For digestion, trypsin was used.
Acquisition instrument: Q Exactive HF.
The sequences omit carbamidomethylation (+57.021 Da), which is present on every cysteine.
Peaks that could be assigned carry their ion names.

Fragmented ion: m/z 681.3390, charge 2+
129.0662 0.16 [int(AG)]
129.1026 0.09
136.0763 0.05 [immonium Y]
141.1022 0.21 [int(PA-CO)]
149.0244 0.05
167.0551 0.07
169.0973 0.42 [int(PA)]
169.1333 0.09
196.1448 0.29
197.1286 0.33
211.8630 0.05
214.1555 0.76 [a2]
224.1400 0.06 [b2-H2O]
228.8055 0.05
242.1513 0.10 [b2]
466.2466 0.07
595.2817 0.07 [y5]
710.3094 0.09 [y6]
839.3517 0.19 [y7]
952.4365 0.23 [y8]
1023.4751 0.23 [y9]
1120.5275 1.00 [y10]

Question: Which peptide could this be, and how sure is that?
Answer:
- QIPAIEDEYAGR | firm, 99%

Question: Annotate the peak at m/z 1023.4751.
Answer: m/z: 1023.4751 | Ion: y9 | Description: the last 9 residues (AIEDEYAGR), charge 1+